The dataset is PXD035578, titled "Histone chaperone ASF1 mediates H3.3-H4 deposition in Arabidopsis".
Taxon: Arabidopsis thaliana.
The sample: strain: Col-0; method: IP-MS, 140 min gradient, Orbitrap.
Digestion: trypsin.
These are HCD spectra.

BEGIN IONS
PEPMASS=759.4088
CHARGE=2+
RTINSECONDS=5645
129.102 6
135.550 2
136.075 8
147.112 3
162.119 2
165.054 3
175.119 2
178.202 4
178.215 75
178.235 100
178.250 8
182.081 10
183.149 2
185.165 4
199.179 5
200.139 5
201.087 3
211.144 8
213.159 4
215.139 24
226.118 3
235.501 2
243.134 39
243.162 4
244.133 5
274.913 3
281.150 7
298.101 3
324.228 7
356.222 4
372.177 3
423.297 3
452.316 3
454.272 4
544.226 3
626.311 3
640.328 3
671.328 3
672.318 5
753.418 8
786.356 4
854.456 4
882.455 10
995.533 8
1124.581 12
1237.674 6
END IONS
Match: LELEGEDKPIIVY
How sure: near certain, 99%
Modified residues: none | Share of listed intensity explained: 30% | Cleavages seen: 7 of 12 | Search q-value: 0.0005 | Measured neutral mass: 1516.803 Da | Peptide ends: one end was not made by the enzyme
Ions assigned: 136.075 imm. Y, 182.081 y1, 215.139 a2, 243.134 b2, 281.150 y2, 324.228 internal-PII, 356.222 b3, 372.177 internal-ELE, 423.297 internal-PIIV, 671.328 b6, 786.356 b7, 1124.581 b10, 1237.674 b11